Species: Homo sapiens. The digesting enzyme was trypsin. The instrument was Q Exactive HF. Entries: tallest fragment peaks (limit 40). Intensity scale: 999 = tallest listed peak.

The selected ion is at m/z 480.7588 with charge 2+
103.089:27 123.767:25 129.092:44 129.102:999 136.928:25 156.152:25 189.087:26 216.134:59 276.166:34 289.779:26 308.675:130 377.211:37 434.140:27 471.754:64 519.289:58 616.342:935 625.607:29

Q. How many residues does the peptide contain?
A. The peptide has 9 residues.

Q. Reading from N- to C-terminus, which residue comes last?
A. Arginine, R.

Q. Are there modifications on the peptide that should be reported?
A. No.

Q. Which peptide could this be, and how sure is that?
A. ESKPAATTR
Certainty: secure
Next best: none found

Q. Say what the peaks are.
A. 276.166 y2; 377.211 y3; 519.289 y5; 616.342 y6; 308.675 y6++; 189.087 a2; 471.754 p-H2O++; 216.134 int SK

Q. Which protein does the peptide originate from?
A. Mitochondrial inner membrane m-AAA protease component AFG3L2 (AFG3L2, Q9Y4W6), residues 98 to 106.

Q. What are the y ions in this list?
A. y2, y3, y5 and y6.

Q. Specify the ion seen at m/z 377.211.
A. m/z 377.211 is identified as y3, representing the last 3 residues (TTR), charge 1+.

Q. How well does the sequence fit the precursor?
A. Expected m/z 480.7591; deviation -0.6 ppm.